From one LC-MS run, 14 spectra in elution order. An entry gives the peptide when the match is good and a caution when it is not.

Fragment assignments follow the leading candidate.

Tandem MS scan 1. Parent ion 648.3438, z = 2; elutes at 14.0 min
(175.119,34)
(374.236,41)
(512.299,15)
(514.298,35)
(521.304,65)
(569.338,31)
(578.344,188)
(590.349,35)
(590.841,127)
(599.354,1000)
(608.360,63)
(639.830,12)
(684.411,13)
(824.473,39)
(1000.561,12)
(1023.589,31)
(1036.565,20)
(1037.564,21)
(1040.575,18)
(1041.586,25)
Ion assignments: 175.119 (y1); 512.299 (b7-H3PO4(2+)); 514.298 (y4); 599.354 (parent-H3PO4(2+)); 639.830 (parent-NH3(2+)); 684.411 (b4-H3PO4); 824.473 (y7); 1023.589 (b7-H3PO4)
Possible sequences:
  [+304.2071]-S[+79.9663]PGRPLER [probable]
Formula: C46[13C]7H92N15[15N]2O18P
Monoisotopic mass: 1294.6719 Da
Mass error: +0.9 ppm
Protein match: Citron Rho-interacting kinase (CIT, O14578)
Observed mass: 1294.673 Da

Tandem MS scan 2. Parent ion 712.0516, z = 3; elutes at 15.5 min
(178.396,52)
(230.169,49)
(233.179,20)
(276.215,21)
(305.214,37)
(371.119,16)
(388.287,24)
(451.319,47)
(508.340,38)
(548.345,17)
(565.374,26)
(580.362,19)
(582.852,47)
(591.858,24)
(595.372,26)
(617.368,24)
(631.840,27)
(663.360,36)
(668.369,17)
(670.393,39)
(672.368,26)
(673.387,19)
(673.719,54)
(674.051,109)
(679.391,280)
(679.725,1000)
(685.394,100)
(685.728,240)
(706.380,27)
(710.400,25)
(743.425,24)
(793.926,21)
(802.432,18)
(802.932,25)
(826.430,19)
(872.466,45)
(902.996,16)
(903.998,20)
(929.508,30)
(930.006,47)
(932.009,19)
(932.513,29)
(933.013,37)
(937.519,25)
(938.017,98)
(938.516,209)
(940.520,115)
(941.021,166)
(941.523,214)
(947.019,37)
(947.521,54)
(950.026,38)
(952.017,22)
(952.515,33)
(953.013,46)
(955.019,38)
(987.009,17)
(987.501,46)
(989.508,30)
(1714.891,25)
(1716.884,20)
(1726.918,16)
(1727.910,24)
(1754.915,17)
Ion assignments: 305.214 (tag ion); 451.319 (y1); 548.345 (b2); 580.362 (y2); 582.852 (b5-H3PO4(2+)); 617.368 (b3-H3PO4); 631.840 (b5(2+)); 679.391 (parent-H3PO4(3+)); 706.380 (parent-NH3(3+)); 710.400 (y6(2+)); 743.425 (y3); 872.466 (y4); 987.501 (y5)
Possible sequences:
  [+304.2071]-SRS[+79.9663]K[+304.2071]DEYEK[+304.2071] [probable]
  [+304.2071]-S[+79.9663]RSK[+304.2071]DEYEK[+304.2071] [outside chance]
Formula: C71[13C]21H152N17[15N]6O31P
Monoisotopic mass: 2133.1289 Da
Mass error: +1.9 ppm
Protein match: Serine/arginine-rich splicing factor 6 (SRSF6, Q13247)
Observed mass: 2133.133 Da

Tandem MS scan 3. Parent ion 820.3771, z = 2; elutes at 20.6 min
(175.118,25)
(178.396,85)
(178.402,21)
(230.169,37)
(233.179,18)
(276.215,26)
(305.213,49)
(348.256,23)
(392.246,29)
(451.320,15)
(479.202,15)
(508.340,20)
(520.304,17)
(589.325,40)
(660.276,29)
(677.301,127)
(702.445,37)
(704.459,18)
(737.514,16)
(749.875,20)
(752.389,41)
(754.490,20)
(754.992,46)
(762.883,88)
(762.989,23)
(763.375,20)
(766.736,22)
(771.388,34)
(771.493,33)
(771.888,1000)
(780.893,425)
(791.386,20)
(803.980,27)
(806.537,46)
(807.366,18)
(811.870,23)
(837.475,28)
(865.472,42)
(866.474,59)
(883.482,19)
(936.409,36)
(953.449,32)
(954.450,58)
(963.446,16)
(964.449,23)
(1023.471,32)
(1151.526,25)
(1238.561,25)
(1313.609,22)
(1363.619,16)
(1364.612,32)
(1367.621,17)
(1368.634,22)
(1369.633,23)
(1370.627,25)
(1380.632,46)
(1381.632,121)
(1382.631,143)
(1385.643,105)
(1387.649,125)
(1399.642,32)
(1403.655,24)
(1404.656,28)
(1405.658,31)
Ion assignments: 175.118 (y1); 305.213 (tag ion); 392.246 (b1); 479.202 (y4); 520.304 (b2); 589.325 (b3-H3PO4); 660.276 (y6-NH3); 677.301 (y6); 752.389 (b4-H3PO4); 771.388 (parent-H3PO4(2+)); 865.472 (b5-H3PO4); 953.449 (y8); 963.446 (b5)
Possible sequences:
  [+304.2071]-SQS[+79.9663]YIPTSGC[+57.0215]R [probable]
Formula: C59[13C]7H108N17[15N]2O25PS
Monoisotopic mass: 1638.7398 Da
Mass error: -0.1 ppm
Protein match: Pleckstrin homology domain-containing family A member 2 (PLEKHA2, Q9HB19)
Observed mass: 1638.740 Da

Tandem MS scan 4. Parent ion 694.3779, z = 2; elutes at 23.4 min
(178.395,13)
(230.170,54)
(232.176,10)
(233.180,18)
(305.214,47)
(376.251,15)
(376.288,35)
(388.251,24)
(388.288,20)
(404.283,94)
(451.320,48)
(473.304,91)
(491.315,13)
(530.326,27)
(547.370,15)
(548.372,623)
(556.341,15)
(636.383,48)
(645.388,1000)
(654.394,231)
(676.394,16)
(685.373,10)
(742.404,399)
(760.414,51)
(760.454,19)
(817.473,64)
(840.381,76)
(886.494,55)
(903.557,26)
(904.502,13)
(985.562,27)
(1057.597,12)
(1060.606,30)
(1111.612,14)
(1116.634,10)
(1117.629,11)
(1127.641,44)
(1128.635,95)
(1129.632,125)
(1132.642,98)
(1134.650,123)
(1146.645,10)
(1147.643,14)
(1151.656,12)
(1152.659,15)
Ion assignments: 305.214 (tag ion); 376.288 (a1); 404.283 (b1); 451.320 (y1); 473.304 (b2-H3PO4); 530.326 (b3-H3PO4); 548.372 (y2); 645.388 (parent-H3PO4(2+)); 685.373 (parent-H2O(2+)); 742.404 (b5-H3PO4); 760.454 (y4); 817.473 (y5); 840.381 (b5); 886.494 (y6-H3PO4)
Possible sequences:
  [+304.2071]-VS[+79.9663]GPDPK[+304.2071] [favoured]
Observed mass: 1386.741 Da

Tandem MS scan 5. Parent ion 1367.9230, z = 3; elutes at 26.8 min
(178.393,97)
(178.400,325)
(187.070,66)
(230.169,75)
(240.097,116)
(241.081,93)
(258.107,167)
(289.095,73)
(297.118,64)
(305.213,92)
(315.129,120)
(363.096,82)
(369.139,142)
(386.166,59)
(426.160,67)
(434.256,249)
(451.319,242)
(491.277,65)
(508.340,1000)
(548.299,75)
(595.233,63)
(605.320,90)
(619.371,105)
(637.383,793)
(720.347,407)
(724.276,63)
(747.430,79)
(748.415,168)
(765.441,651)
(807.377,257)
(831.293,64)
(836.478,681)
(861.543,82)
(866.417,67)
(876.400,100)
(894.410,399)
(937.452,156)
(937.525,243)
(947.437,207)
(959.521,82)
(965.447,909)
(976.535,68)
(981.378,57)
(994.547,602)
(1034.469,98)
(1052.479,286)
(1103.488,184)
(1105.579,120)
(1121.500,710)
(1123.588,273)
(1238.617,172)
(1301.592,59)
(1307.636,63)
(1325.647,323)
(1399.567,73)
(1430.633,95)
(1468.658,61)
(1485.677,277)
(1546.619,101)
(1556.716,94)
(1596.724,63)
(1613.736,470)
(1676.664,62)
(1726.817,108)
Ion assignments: 187.070 (internal-GE); 240.097 (internal-EQ-H2O); 258.107 (internal-EQ); 289.095 (internal-GAC[+57.0215]); 297.118 (internal-EQG-H2O); 305.213 (tag ion); 315.129 (internal-EQG); 363.096 (internal-C[+57.0215]SD); 386.166 (internal-QEQ); 434.256 (b1); 451.319 (y1); 491.277 (b2); 508.340 (y2); 548.299 (b3); 605.320 (b4); 619.371 (y3-H2O); 637.383 (y3); 720.347 (b5); 747.430 (y4-H2O); 748.415 (y4-NH3); 765.441 (y4); 807.377 (b6); 836.478 (y5); 866.417 (a7); 876.400 (b7-H2O); 894.410 (b7); 937.452 (a8); 937.525 (y6); 947.437 (b8-H2O); 965.447 (b8); 976.535 (y7-H2O); 994.547 (y7); 1034.469 (b9-H2O); 1052.479 (b9); 1105.579 (y8-H2O); 1121.500 (b10-H3PO4); 1123.588 (y8); 1238.617 (y9); 1307.636 (y10-H2O); 1325.647 (y10); 1399.567 (b12-H2O); 1468.658 (y11-NH3); 1485.677 (y11); 1546.619 (b13); 1556.716 (y12); 1613.736 (y13); 1726.817 (y14)
Possible sequences:
  [+304.2071]-EGGGDSSASS[+79.9663]PTEEEQEQGEIGAC[+57.0215]SDEGTAQEGK[+304.2071] [secure]
Formula: C147[13C]14H256N41[15N]4O75PS
Monoisotopic mass: 4100.7411 Da
Mass error: +1.5 ppm
Protein match: MARCKS-related protein (MARCKSL1, P49006)
Observed mass: 4100.747 Da

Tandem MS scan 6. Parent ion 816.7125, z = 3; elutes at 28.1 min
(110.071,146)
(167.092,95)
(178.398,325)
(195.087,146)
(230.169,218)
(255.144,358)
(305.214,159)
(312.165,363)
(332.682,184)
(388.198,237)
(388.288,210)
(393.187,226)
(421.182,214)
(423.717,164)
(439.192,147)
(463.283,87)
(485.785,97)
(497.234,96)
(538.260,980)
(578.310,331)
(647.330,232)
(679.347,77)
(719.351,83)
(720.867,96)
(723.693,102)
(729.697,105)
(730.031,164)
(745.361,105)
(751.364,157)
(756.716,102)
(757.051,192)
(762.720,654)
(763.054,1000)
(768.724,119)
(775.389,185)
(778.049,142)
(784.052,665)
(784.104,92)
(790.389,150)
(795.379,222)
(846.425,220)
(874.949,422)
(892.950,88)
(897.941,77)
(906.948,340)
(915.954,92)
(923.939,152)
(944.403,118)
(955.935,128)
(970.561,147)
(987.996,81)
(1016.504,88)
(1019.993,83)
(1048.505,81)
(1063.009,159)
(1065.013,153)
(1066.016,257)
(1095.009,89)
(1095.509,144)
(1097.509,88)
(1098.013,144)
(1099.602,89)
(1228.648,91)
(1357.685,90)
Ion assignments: 110.071 (imm. H); 255.144 (y2); 305.214 (tag ion); 312.165 (y3); 421.182 (internal-PEGH); 463.283 (b2); 485.785 (y6(2+)); 538.260 (y5); 578.310 (b3); 647.330 (b4-H3PO4); 679.347 (y9(2+)); 775.389 (b5-H3PO4); 784.052 (parent-H3PO4(3+)); 795.379 (parent-CH4SO(3+)); 846.425 (b6-H3PO4); 906.948 (b11-H3PO4(2+)); 944.403 (b6); 955.935 (b11(2+)); 970.561 (y6); 1019.993 (b13-H3PO4(2+)); 1048.505 (b14-H3PO4(2+)); 1099.602 (y7); 1228.648 (y8); 1357.685 (y9)
Possible sequences:
  [+304.2071]-GTDS[+79.9663]QAM[+15.9949]EEEK[+304.2071]PEGHV [secure]
Formula: C86[13C]14H161N22[15N]4O40PS
Monoisotopic mass: 2447.1173 Da
Mass error: -0.7 ppm
Protein match: Peptidyl-prolyl cis-trans isomerase FKBP5 (FKBP5, Q13451)
Observed mass: 2447.116 Da

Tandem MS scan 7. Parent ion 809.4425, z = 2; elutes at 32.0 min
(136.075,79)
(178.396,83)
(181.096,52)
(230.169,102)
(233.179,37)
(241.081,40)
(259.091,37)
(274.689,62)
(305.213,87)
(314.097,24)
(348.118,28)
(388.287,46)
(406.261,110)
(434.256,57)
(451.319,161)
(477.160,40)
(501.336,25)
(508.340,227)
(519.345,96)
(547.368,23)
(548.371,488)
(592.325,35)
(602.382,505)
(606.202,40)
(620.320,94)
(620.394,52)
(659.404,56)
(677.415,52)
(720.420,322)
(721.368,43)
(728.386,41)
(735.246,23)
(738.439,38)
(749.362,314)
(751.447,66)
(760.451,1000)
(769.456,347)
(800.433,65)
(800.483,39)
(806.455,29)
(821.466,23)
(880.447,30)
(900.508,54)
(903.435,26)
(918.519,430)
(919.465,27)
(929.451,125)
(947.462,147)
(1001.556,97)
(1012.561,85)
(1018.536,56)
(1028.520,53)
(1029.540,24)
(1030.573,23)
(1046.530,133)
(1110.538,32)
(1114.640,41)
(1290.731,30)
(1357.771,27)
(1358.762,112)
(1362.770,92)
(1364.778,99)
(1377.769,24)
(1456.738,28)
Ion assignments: 305.213 (tag ion); 406.261 (b1); 451.319 (y1); 501.336 (b2-H2O); 508.340 (y2); 519.345 (b2); 602.382 (b3-H3PO4); 720.420 (y4); 760.451 (parent-H3PO4(2+)); 800.433 (parent-H2O(2+)); 800.483 (b5-H3PO4); 821.466 (y5); 880.447 (b5-H2O); 900.508 (y6-H2O); 918.519 (y6); 1001.556 (y7-H3PO4); 1012.561 (b7-H3PO4); 1110.538 (b7); 1114.640 (y8-H3PO4)
Possible sequences:
  [+304.2071]-TLT[+79.9663]PTPDGK[+304.2071] [secure]
Formula: C56[13C]14H119N12[15N]4O24P
Monoisotopic mass: 1616.8672 Da
Mass error: +2.0 ppm
Protein match: Rho guanine nucleotide exchange factor 1 (ARHGEF1, Q92888)
Observed mass: 1616.870 Da

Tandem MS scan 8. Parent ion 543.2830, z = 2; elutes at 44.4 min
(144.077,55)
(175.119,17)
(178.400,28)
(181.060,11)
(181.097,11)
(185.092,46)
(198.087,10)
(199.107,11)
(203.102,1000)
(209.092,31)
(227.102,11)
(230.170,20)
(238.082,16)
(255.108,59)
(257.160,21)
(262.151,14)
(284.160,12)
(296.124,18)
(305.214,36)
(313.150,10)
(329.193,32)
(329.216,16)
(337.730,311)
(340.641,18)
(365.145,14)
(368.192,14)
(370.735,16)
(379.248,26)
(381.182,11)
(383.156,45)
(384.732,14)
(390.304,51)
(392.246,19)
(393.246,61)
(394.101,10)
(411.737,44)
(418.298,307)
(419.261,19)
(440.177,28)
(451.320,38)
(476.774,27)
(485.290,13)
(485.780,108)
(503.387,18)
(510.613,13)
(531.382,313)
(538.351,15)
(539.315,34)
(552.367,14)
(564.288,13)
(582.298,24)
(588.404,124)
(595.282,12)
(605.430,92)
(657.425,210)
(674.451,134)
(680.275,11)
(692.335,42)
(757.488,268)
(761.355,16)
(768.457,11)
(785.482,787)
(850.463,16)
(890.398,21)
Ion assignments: 185.092 (y2-H2O); 203.102 (y2); 305.214 (tag ion); 313.150 (y3-H2O); 390.304 (a1); 418.298 (b1); 503.387 (a2); 531.382 (b2); 588.404 (b3); 657.425 (b4-H3PO4); 785.482 (b5-H3PO4)
Possible sequences:
  [+304.2071]-LLGS[+79.9663]QPS [secure]
Formula: C38[13C]7H78N9[15N]2O17P
Monoisotopic mass: 1084.5490 Da
Mass error: +2.2 ppm
Observed mass: 1084.551 Da

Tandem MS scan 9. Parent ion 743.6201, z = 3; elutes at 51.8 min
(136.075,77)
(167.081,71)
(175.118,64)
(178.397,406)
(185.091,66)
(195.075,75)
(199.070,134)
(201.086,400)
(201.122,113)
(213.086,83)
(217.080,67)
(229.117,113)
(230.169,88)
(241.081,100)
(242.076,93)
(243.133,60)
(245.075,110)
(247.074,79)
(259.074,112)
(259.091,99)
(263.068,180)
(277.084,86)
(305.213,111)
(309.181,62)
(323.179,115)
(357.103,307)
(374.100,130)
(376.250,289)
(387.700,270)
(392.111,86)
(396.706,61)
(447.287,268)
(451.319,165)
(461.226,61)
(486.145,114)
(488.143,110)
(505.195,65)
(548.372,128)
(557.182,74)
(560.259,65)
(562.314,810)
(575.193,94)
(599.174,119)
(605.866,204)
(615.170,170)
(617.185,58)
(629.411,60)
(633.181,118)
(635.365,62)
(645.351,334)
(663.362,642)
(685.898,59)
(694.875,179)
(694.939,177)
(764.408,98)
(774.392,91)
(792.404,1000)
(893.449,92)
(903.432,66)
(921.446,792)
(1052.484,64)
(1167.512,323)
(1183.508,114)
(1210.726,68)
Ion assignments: 199.070 (internal-DT-H2O); 201.086 (y2-H2O); 201.122 (internal-DI-CO); 217.080 (internal-DT); 229.117 (internal-DI); 241.081 (internal-EE-H2O); 243.133 (internal-IE); 245.075 (internal-DE); 247.074 (internal-MD); 259.074 (internal-EM[+15.9949]-H2O); 259.091 (internal-EE); 263.068 (internal-M[+15.9949]D); 277.084 (internal-EM[+15.9949]); 305.213 (tag ion); 374.100 (internal-EM[+15.9949]D-H2O); 376.250 (b1); 392.111 (internal-EM[+15.9949]D); 447.287 (b2); 505.195 (internal-DIEM[+15.9949]); 562.314 (b3); 575.193 (y6-H3PO4); 635.365 (a4); 645.351 (b4-H2O); 663.362 (b4); 764.408 (a5); 774.392 (b5-H2O); 792.404 (b5); 893.449 (a6); 903.432 (b6-H2O); 921.446 (b6); 1052.484 (b7); 1167.512 (b8)
Possible sequences:
  [+304.2071]-AADTEEMDIEM[+15.9949]DS[+79.9663]GDEA [probable]
Formula: C78[13C]7H135N18[15N]2O43PS2
Monoisotopic mass: 2227.8346 Da
Mass error: +1.7 ppm
Protein match: Methyl-CpG-binding domain protein 2 (MBD2, Q9UBB5)
Observed mass: 2227.838 Da

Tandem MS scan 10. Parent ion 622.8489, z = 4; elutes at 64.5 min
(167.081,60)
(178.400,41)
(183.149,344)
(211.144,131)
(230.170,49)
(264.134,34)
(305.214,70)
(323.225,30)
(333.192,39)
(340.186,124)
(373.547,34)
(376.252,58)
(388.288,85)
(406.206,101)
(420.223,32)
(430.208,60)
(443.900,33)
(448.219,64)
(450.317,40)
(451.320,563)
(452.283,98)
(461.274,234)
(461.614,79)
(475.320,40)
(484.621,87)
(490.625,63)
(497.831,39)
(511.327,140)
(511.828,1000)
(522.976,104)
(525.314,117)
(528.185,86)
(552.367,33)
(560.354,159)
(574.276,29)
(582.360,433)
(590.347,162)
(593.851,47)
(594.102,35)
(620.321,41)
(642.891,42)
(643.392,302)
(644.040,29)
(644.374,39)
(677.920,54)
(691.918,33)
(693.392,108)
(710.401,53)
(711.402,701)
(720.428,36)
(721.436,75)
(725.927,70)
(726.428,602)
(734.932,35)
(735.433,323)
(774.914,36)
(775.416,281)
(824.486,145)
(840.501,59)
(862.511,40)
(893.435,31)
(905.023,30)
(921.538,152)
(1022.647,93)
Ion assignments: 183.149 (internal-PI-CO); 211.144 (internal-PI); 305.214 (tag ion); 340.186 (internal-PIE); 376.252 (b1); 451.320 (y1); 461.274 (y5(2+)); 475.320 (b2); 511.828 (b4(2+)); 560.354 (b5(2+)); 582.360 (y2); 590.347 (b3); 643.392 (b7-H3PO4(2+)); 691.918 (b8-H3PO4(2+)); 693.392 (y3-H2O); 711.402 (y3); 735.433 (b9-H3PO4(2+)); 775.416 (b9-H2O(2+)); 824.486 (y4); 840.501 (b11-H3PO4(2+)); 905.023 (b12-H3PO4(2+)); 921.538 (y5); 1022.647 (b4)
Possible sequences:
  [+304.2071]-AVDK[+304.2071]PPS[+79.9663]PSPIEMK[+304.2071] [secure]
Formula: C90[13C]21H186N19[15N]6O33PS
Monoisotopic mass: 2487.3630 Da
Mass error: +1.4 ppm
Protein match: BCL11 transcription factor A (BCL11A, Q9H165)
Observed mass: 2487.366 Da

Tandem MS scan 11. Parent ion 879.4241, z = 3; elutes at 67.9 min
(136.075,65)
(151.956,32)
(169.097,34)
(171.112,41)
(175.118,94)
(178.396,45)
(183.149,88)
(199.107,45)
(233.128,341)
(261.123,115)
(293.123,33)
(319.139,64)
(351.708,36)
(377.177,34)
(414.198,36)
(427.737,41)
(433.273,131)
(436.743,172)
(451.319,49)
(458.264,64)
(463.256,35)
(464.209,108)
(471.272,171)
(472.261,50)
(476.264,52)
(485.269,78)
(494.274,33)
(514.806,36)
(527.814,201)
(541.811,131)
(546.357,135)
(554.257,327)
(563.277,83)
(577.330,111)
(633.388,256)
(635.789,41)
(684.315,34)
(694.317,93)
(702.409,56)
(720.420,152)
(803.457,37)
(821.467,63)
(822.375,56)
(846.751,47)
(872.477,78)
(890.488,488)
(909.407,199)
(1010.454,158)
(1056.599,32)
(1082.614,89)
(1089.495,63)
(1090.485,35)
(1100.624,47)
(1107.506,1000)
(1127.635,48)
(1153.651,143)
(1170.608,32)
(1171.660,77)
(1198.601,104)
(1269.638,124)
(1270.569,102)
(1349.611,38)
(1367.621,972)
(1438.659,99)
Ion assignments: 136.075 (imm. Y); 169.097 (internal-AP); 171.112 (internal-PT-CO); 175.118 (y1); 199.107 (internal-PT); 233.128 (internal-PY-CO); 261.123 (internal-PY); 377.177 (y3); 414.198 (internal-PTSQ); 433.273 (b1); 464.209 (y4); 546.357 (b2); 554.257 (y10(2+)); 563.277 (y5); 633.388 (b3); 635.789 (y11(2+)); 684.315 (y12(2+)); 694.317 (y6); 702.409 (b4-H2O); 720.420 (b4); 803.457 (b5-H2O); 821.467 (b5); 822.375 (y7); 890.488 (b6-H3PO4); 909.407 (y8); 1010.454 (y9); 1089.495 (y10-H2O); 1090.485 (y10-NH3); 1100.624 (b8-H3PO4); 1107.506 (y10); 1170.608 (a8); 1171.660 (b9-H3PO4); 1198.601 (b8); 1269.638 (b9); 1270.569 (y11); 1349.611 (y12-H2O); 1367.621 (y12); 1438.659 (y13)
Possible sequences:
  [+304.2071]-QLSSTS[+79.9663]PLAPYPTSQMVSSDR [secure]
Formula: C103[13C]7H180N27[15N]2O41PS
Monoisotopic mass: 2635.2525 Da
Mass error: -0.8 ppm
Protein match: CREB-regulated transcription coactivator 3 (CRTC3, Q6UUV7)
Observed mass: 2635.250 Da

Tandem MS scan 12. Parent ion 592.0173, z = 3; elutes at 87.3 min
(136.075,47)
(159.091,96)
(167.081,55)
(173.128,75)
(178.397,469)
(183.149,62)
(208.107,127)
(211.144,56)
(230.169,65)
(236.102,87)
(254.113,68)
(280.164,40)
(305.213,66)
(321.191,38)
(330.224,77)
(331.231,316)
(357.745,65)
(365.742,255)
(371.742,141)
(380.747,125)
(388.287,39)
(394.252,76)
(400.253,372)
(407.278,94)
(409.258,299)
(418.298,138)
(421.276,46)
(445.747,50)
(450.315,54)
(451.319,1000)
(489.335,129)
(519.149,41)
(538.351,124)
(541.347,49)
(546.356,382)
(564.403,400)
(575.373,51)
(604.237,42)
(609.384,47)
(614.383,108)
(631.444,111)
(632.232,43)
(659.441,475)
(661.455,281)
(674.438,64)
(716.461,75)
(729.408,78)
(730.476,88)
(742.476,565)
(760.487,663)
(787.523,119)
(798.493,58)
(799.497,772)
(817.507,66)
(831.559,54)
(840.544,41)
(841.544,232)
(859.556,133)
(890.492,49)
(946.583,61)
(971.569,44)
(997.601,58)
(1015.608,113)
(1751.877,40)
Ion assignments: 183.149 (internal-PL-CO); 211.144 (internal-PL); 305.213 (tag ion); 331.231 (y3(2+)); 365.742 (y4-H3PO4(2+)); 409.258 (y5-H3PO4(2+)); 418.298 (b1); 451.319 (y1); 489.335 (b2); 546.356 (b3); 564.403 (y2); 631.444 (a4); 659.441 (b4); 661.455 (y3); 730.476 (y4-H3PO4); 742.476 (b5-H2O); 760.487 (b5); 817.507 (y5-H3PO4); 831.559 (a6); 841.544 (b6-H2O); 859.556 (b6); 946.583 (b7); 1015.608 (b8-H3PO4)
Possible sequences:
  [+304.2071]-LAGLTVSS[+79.9663]PLK[+304.2071] [secure]
Formula: C65[13C]14H139N14[15N]4O24P
Monoisotopic mass: 1773.0298 Da
Mass error: +0.1 ppm
Protein match: Protein phosphatase Slingshot homolog 1 (SSH1, Q8WYL5)
Observed mass: 1773.030 Da

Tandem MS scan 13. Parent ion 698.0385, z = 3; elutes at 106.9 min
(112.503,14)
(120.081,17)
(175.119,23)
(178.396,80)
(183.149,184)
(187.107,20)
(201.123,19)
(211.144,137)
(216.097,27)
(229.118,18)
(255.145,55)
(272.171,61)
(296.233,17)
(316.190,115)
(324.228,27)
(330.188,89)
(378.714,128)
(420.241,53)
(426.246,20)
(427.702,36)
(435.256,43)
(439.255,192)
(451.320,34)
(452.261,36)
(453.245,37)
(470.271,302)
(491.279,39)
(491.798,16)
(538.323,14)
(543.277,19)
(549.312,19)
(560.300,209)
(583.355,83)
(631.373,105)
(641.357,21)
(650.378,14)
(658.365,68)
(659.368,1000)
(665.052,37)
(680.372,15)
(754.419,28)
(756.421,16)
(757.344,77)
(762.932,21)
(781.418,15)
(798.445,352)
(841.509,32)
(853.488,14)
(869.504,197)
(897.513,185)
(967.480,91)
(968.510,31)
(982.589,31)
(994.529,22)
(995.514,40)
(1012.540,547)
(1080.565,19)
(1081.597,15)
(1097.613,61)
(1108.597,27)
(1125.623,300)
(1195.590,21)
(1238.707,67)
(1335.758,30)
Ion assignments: 175.119 (y1); 183.149 (internal-PL-CO); 201.123 (internal-VT); 211.144 (internal-PL); 216.097 (internal-TN); 229.118 (internal-ID); 255.145 (y2-NH3); 272.171 (y2); 324.228 (internal-PLI); 420.241 (b1); 439.255 (internal-PLID); 452.261 (y4-H2O); 453.245 (y4-NH3); 470.271 (y4); 491.279 (b2); 538.323 (internal-PLIDV); 560.300 (b3-H3PO4); 583.355 (y5); 659.368 (b4-H3PO4); 680.372 (y6-NH3); 756.421 (b5-H3PO4); 757.344 (b4); 781.418 (y7-NH3); 798.445 (y7); 869.504 (b6-H3PO4); 897.513 (y8); 967.480 (b6); 982.589 (b7-H3PO4); 994.529 (y9-H2O); 995.514 (y9-NH3); 1012.540 (y9); 1080.565 (b7); 1097.613 (b8-H3PO4); 1108.597 (y10-NH3); 1125.623 (y10); 1195.590 (b8); 1238.707 (y11); 1335.758 (y12)
Possible sequences:
  [+304.2071]-DAS[+79.9663]VPLIDVTNLPTPR [secure]
Formula: C83[13C]7H152N21[15N]2O31P
Monoisotopic mass: 2091.0938 Da
Mass error: -0.1 ppm
Protein match: Exocyst complex component 4 (EXOC4, Q96A65)
Observed mass: 2091.094 Da

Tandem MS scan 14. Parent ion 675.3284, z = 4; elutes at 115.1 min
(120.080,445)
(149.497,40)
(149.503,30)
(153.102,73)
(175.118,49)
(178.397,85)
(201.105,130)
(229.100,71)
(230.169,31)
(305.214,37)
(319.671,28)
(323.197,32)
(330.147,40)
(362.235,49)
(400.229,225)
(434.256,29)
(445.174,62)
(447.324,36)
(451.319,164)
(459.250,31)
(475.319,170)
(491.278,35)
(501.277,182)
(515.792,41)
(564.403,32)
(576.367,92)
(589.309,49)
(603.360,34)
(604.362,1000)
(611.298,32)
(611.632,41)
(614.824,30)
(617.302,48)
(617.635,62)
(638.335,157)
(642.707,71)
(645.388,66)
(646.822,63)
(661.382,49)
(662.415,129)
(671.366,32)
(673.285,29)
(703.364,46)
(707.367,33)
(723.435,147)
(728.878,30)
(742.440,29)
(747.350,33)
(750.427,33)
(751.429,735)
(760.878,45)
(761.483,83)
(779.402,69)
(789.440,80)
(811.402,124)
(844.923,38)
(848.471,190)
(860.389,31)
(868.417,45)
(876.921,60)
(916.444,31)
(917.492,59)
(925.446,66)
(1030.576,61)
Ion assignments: 120.080 (imm. F); 175.118 (y1); 201.105 (internal-PM-CO); 229.100 (internal-PM); 305.214 (tag ion); 319.671 (y5(2+)); 330.147 (internal-PMT); 362.235 (b1); 400.229 (y3); 445.174 (internal-PMTD); 447.324 (a2); 459.250 (y8-H3PO4(2+)); 475.319 (b2); 501.277 (y4); 515.792 (y9-H3PO4(2+)); 576.367 (a3); 589.309 (y10-H3PO4(2+)); 604.362 (b3); 638.335 (y5); 646.822 (y11-H3PO4(2+)); 673.285 (internal-PMTDLD); 703.364 (y12-H3PO4(2+)); 723.435 (a4); 751.429 (b4); 760.878 (y13-H3PO4(2+)); 811.402 (y14-H3PO4(2+)); 860.389 (y14(2+)); 876.921 (y15-H3PO4(2+)); 917.492 (y8-H3PO4); 925.446 (y16-H3PO4(2+)); 1030.576 (y9-H3PO4)
Possible sequences:
  [+304.2071]-GLEFPMTDLDM[+15.9949]LS[+79.9663]PIHTPQR [secure]
Formula: C109[13C]7H186N27[15N]2O38PS2
Monoisotopic mass: 2697.2868 Da
Mass error: -0.9 ppm
Protein match: Target of Myb1 membrane trafficking protein (TOM1, O60784)
Observed mass: 2697.284 Da

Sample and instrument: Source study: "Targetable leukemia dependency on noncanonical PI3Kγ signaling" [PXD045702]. Sampled organism(s): Homo sapiens. Urea lysis, reduction/alkylation, LysC/trypsin digestion, TMTpro-18plex labelling, Fe-NTA phosphopeptide enrichment (mini-phos), StageTip desalting; nanoLC on Accucore C18 column, Orbitrap Fusion Lumos with FAIMSpro, high-resolution MS2. The proteins had been digested by trypsin. Spectra from Orbitrap Fusion Lumos, fragmentation method HCD.